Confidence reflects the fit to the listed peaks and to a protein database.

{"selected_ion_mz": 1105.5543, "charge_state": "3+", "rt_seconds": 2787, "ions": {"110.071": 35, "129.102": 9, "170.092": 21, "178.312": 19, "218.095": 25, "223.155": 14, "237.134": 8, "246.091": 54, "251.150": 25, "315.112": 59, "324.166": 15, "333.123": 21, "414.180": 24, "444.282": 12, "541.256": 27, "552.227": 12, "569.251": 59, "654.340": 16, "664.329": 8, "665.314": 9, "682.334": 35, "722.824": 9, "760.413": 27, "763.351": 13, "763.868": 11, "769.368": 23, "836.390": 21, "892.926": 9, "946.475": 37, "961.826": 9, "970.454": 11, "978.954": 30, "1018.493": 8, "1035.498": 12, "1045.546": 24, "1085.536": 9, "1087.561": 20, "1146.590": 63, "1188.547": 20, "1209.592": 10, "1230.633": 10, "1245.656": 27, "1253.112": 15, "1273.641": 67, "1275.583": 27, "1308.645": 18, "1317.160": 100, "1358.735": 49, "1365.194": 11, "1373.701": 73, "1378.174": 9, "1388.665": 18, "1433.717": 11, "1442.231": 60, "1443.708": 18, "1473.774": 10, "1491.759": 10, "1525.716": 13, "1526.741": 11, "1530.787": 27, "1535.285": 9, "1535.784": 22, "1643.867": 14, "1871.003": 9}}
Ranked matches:
1. NMSVHLSPC(+57.02)FRDVQIGDIVTVGEC(+57.02)RPLSK	0.99
Modified residues: carbamidomethylation on C9 and carbamidomethylation on C24 | Chemical formula: C141H232N42O44S3 | Calculated mass: 3313.6370 Da | Error: +1.2 ppm | Share of listed intensity explained: 84% | From protein: Small ribosomal subunit protein uS17 (RPS11, P62280) | Protein positions: 108-136 | Precursor neutral mass: 3313.641 Da | Stretches of unproven order: N1-M2, P8-R11, V13-Q14, G22-E23, C24-R25, P26-K29
Peak assignments: 110.071 is immonium H; 129.102 is y1-18; 218.095 is a2; 223.155 is internal HL-28; 237.134 is internal VH; 246.091 is b2; 251.150 is internal HL; 315.112 is b3-18; 324.166 is internal SVH; 333.123 is b3; 414.180 is b4-18; 444.282 is y4; 541.256 is a5; 552.227 is b5-17; 569.251 is b5; 654.340 is a6; 664.329 is b6-18; 665.314 is b11(2+); 682.334 is b6; 722.824 is b12(2+); 760.413 is y6; 763.351 is b13-18(2+); 769.368 is b7; 836.390 is b14(2+); 892.926 is b15(2+); 946.475 is y8; 970.454 is b17-17(2+); 978.954 is b17(2+); 1035.498 is b18(2+); 1045.546 is y9; 1146.590 is y10; 1245.656 is y11; 1273.641 is y22(2+); 1308.645 is y23-17(2+); 1317.160 is y23(2+); 1358.735 is y12; 1365.194 is y24-17(2+); 1373.701 is y24(2+); 1433.717 is y25-17(2+); 1442.231 is y25(2+); 1473.774 is y13; 1491.759 is y26(2+); 1525.716 is b13-18; 1530.787 is y14; 1535.285 is y27(2+); 1535.784 is y27(2+)+i; 1643.867 is y15; 1871.003 is y17

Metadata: The sample was obtained from Homo sapiens. Sample conditions: strain: HEK293T; material: cells; genotype: overexpression of Flag-tagged Amuc_2172; treatment: bait: Flag-Amuc_2172; extract: anti-Flag immunoprecipitation. Protein cleavage by trypsin. The measurements used Orbitrap Fusion Lumos as the mass spectrometer and HCD for fragmentation.